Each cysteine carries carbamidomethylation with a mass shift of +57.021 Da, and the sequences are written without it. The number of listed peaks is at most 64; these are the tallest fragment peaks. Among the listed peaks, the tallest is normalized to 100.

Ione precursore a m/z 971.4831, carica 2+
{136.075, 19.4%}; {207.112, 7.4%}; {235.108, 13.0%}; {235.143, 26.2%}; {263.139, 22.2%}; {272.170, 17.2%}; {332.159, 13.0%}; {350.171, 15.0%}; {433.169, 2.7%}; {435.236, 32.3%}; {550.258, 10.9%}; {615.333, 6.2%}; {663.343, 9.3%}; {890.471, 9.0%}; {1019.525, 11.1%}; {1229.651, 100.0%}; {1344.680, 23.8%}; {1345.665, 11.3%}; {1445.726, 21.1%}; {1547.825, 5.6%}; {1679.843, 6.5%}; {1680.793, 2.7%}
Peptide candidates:
#1 VYSFTDPIENLLDYPR [confident]
Mods: none; Elemental formula: C90H132N20O28; Theoretical neutral mass: 1940.9520 Da; Error: -0.2 ppm; Matched intensity: 94%; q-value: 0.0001; From protein: Ribosome maturation factor RimM (rimM, Q88MV5); Organism: Pseudomonas putida; Neutral mass: 1940.952 Da
What each peak is: y2 272.17, y3 435.24, y4 550.26, y5 663.34, y7 890.47, y8 1019.53, y10 1229.65, y10 2+ 615.33, y11 1344.68, y12 1445.73, y14 1679.84, b2 263.14, b3 350.17, b3-H2O 332.16, a2 235.14, int(SF-CO) 207.11, int(SF) 235.11, Y immonium 136.08

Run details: Sample organism: Pseudomonas putida KT2440. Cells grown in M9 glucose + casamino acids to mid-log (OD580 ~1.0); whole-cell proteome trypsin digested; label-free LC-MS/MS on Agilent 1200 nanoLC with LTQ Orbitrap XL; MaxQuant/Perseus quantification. Experimental condition: strain: PaW85 (KT2440 isogenic); material: whole cells; genotype: truA deletion; medium: M9 glucose + casamino acids; time: mid-log phase. The peptides result from digestion with trypsin. Instrument = LTQ Orbitrap XL.